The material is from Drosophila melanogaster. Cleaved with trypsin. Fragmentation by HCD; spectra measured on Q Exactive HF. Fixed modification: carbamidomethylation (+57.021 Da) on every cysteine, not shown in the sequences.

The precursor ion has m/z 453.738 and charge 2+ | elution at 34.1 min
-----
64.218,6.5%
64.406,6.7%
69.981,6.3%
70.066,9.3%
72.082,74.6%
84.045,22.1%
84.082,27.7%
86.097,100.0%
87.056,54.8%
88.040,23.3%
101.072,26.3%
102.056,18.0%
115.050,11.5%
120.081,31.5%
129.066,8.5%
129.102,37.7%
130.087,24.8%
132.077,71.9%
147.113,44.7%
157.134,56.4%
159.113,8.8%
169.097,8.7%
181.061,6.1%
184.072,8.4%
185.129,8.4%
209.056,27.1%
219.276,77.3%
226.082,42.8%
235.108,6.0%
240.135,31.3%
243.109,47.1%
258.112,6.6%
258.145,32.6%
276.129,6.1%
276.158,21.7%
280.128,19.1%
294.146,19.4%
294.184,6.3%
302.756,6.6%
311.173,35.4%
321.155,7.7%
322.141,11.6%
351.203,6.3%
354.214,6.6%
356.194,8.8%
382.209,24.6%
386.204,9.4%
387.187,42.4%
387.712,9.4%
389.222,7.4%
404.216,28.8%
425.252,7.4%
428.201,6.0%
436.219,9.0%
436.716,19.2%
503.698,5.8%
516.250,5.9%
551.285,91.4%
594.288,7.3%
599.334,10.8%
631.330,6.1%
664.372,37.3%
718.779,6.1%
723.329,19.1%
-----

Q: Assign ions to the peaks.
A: 147.113 y1; 276.158 y2; 404.216 y3; 551.285 y4; 664.372 y5; 243.109 b2; 356.194 b3; 631.330 b5; 129.102 y1-H2O; 130.087 y1-NH3; 258.145 y2-H2O; 386.204 y3-H2O; 387.187 y3-NH3; 226.082 b2-NH3; 87.056 a1; 389.222 internal QLF; 84.045 imm. Q-NH3; 84.082 imm. K-NH3; 86.097 imm. L/I; 101.072 imm. Q; 120.081 imm. F

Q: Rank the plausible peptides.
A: NQLFQQ(+0.98)K
Estimated confidence: 99%
Could also be: none